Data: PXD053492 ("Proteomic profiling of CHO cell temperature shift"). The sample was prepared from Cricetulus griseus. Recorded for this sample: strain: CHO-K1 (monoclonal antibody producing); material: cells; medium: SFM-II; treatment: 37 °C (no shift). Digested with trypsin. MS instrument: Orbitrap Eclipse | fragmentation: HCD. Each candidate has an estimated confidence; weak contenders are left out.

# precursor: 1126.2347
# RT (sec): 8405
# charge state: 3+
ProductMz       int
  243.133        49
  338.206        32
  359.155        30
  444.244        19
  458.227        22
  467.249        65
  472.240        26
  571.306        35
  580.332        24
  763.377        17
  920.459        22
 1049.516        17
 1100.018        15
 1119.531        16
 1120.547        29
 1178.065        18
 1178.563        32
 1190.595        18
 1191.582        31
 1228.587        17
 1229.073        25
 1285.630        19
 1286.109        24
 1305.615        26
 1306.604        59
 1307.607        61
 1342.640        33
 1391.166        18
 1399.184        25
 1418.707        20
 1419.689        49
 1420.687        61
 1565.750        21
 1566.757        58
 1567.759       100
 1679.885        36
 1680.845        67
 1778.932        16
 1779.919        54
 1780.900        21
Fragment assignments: 338.21: b3, 467.25: b4, 580.33: b5, 1100.02: y18++, 1120.55: precursor-NH3+++, 1178.07: y20++, 1178.56: y20++ M+1, 1228.59: y21++, 1285.63: y22++, 1342.64: y23++, 1399.18: y24++, 1567.76: b14-H2O
Assignment: (pyro)-QILEILNNTGVDYETFDILEDEEVRQGLK
Confidence: probable, 90%
Modified residues: cyclisation to pyroglutamate on the N-terminus; Chemical formula: C149H234N36O53; Monoisotopic mass: 3375.6722 Da; Precursor error: +3.0 ppm; Backbone bonds with an ion: 8 of 28; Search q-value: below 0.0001
Probably mixed in: ISDGVVLFIDAAEGVMLNTER (2+, m/z 1125.07): 472.24: b5, 571.31: b6, 763.38: y6, 1565.75: y14